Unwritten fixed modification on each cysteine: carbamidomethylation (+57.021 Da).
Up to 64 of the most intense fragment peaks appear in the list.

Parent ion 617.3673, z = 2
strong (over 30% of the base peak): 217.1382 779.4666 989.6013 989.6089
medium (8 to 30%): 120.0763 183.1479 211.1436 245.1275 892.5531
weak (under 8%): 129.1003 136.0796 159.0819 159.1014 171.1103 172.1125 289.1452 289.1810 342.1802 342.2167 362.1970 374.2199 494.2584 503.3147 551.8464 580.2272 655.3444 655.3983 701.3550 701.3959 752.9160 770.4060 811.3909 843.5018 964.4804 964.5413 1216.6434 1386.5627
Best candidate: MLPLYLLTAAK (99%)
PTMs: none
Chemical formula: C59H100N12O14S
Calculated monoisotopic mass: 1232.7203 Da
Precursor mass error: -0.2 ppm
Bond coverage: 5 of 10
Neutral mass: 1232.720 Da
Residues the ladder does not order: Y5-L6, L7-K11
Annotated peaks: y1-H2O 129.1003; int. LP-CO 183.1479; int. LP 211.1436; a2 217.1382; b2 245.1275; b3 342.1802; y5 503.3147; y10++ 551.8464; y7 779.4666; y8 892.5531; y9 989.6013

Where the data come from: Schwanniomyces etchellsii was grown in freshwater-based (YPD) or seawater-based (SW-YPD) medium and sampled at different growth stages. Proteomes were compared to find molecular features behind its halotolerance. Recorded for this sample: organism: Schwanniomyces etchellsii; strain: CECT 11406; material: yeast cells. Peptides were produced with trypsin as the protease. Analysis was carried out on TripleTOF 6600+.